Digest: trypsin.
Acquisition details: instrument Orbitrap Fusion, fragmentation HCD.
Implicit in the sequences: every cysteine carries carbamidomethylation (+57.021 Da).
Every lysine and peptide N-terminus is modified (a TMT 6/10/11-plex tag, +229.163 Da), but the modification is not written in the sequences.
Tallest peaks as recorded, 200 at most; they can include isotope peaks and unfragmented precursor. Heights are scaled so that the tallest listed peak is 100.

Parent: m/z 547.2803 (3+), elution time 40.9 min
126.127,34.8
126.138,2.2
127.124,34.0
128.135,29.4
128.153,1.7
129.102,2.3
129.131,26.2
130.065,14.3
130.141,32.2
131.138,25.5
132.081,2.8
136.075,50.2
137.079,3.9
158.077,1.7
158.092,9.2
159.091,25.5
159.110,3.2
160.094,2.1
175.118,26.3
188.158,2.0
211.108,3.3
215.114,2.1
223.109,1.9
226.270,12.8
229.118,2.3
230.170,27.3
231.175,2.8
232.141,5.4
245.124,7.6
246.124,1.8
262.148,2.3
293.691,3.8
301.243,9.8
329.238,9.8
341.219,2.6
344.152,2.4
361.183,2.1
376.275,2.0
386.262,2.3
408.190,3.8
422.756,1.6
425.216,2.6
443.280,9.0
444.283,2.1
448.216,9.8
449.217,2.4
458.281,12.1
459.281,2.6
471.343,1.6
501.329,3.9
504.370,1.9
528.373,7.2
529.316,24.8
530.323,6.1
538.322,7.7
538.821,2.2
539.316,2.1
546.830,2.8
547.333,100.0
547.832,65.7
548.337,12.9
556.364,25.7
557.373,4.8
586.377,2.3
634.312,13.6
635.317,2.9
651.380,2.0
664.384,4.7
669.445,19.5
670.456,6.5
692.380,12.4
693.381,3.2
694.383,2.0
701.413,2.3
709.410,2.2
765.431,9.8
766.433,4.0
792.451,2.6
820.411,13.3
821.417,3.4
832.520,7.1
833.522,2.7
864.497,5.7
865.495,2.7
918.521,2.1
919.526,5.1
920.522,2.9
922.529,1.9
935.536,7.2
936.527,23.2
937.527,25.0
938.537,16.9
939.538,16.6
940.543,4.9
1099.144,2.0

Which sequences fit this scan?
VEAYQWSVSEGR, probability 99%

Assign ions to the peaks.
175.118 y(1), 232.141 y(2), 361.183 y(3), 448.216 y(4), 634.312 y(6), 329.238 b(1), 458.281 b(2), 529.316 b(3), 692.380 b(4), 158.092 y(1)-NH3, 215.114 y(2)-NH3, 344.152 y(3)-NH3, 301.243 a(1), 501.329 a(3), 664.384 a(4), 820.411 precursor++, 136.075 imm. Y, 159.091 imm. W, 230.170 intact tag, 126.127 reporter, 127.124 reporter, 128.135 reporter, 129.131 reporter, 130.141 reporter, 131.138 reporter, 137.079 imm. Y iso1, 160.094 imm. W iso1, 231.175 intact tag iso1, 449.217 y(4) iso1, 459.281 b(2) iso1, 530.323 b(3) iso1, 635.317 y(6) iso1, 693.381 b(4) iso1, 694.383 b(4) iso2

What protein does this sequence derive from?
Phospholipase A-2-activating protein (PLAA, Q9Y263), residues 362 to 373.

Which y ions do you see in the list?
y1, y2, y3, y4 and y6.

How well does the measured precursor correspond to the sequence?
m/z (calc) = 547.2808; error = -0.9 ppm.